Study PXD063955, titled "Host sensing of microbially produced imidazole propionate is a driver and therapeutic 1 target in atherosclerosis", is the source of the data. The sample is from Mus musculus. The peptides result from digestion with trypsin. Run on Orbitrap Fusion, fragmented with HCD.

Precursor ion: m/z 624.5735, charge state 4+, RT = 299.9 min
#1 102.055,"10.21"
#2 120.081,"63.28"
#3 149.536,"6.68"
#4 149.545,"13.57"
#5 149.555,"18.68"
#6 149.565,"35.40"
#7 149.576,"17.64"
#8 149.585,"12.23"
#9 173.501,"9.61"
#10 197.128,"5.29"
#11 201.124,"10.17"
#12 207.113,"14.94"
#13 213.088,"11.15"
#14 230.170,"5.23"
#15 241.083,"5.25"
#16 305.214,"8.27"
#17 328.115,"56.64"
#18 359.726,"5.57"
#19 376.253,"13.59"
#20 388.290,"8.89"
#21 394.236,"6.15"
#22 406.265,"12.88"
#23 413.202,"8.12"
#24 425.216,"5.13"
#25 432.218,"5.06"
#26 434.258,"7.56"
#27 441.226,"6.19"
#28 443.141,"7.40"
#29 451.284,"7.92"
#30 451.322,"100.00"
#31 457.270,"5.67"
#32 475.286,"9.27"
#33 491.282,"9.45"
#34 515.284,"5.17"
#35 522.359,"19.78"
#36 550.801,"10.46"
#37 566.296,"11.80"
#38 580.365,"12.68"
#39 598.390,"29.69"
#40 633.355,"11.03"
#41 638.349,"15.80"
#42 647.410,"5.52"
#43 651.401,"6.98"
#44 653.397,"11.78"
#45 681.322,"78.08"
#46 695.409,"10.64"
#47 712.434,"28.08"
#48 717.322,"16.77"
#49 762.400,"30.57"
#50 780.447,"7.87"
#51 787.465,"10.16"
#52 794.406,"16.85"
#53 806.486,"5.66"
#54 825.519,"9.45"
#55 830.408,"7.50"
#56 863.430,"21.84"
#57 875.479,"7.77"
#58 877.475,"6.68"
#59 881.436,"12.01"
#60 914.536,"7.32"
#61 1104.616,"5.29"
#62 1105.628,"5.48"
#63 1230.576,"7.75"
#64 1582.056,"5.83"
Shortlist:
1) (tmtpro)-TC(cam)DISFSDPDDLLNFK(tmtpro) [confident, 99%]
Elemental formula: C98[13C]14H173N21[15N]4O36S
Share of listed intensity explained: 53%
Bonds covered: 10 of 15
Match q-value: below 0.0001
Organism: Mus musculus
Neutral mass: 2494.265 Da
Annotation: 120.08 (Imm-F), 201.12 (internal-IS), 213.09 (internal-DP), 305.21 (whole tag), 328.12 (internal-DPD), 406.27 (b1), 443.14 (internal-DPDD), 451.32 (y1), 566.30 (b2), 598.39 (y2), 633.36 (y8++), 681.32 (b3), 695.41 (y3-NH3), 712.43 (y3), 794.41 (b4), 825.52 (y4), 863.43 (b5-H2O), 881.44 (b5), 1230.58 (b8)